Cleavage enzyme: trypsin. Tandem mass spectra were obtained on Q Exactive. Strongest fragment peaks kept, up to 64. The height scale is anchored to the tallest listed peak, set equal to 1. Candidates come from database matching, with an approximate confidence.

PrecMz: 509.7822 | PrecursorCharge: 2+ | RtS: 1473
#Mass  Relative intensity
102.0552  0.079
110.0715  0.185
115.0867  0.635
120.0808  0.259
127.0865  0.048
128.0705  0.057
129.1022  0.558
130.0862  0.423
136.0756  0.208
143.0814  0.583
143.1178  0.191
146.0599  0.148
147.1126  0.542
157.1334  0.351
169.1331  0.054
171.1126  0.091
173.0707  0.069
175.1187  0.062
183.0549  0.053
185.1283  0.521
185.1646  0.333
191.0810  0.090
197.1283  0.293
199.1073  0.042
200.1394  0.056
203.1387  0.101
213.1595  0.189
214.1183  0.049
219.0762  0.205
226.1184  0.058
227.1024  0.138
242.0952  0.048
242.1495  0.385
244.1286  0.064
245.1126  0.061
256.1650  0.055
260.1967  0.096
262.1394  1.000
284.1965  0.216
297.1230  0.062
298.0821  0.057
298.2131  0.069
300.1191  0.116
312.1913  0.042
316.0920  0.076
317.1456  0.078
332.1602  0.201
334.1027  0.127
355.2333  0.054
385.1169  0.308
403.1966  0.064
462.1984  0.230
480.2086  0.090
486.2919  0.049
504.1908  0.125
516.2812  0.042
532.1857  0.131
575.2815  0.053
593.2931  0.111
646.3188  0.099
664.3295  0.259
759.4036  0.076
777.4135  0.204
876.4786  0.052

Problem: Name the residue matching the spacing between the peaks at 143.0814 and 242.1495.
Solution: The spacing comes out at 99.0681. That corresponds to valine (V), residue mass 99.0684.

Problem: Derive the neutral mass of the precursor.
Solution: 1017.550 Da, i.e. (m/z − 1.00728) × 2.

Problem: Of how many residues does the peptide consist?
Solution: It contains 9 residues.

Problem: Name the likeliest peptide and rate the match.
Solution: AAVLALW[Dioxidation]DK
P(correct): 90%
Other contenders: nothing close

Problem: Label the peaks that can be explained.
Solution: 115.09 -> a_2+, 129.10 -> y_1-H2O+, 130.09 -> y_1-NH3+, 143.08 -> b_2+, 143.12 -> int(AV-CO), 147.11 -> y_1+, 157.13 -> int(LA-CO), 171.11 -> int(AV), 185.13 -> int(LA), 185.16 -> int(VL-CO), 213.16 -> int(VL), 242.15 -> b_3+, 244.13 -> y_2-H2O+, 245.11 -> y_2-NH3+, 262.14 -> y_2+, 284.20 -> int(AVL), 298.21 -> int(LAL), 332.16 -> int(LW[Dioxidation]), 334.10 -> int(W[Dioxidation]D), 355.23 -> b_4+, 403.20 -> int(ALW[Dioxidation]), 462.20 -> y_3-H2O+, 480.21 -> y_3+, 516.28 -> int(LALW[Dioxidation]), 575.28 -> y_4-H2O+, 593.29 -> y_4+, 646.32 -> y_5-H2O+, 664.33 -> y_5+, 759.40 -> y_6-H2O+, 777.41 -> y_6+, 876.48 -> y_7+

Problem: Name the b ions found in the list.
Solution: b2, b3 and b4.

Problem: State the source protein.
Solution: Hemoglobin subunit beta (HBB, P02062), residues 9 to 17.

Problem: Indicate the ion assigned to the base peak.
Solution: Ion: y_2+. m/z: 262.1394. Corresponds to the last 2 residues (DK), charge 1+.

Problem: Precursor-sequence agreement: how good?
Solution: theoretical_mz=509.7820; error=+0.3 ppm.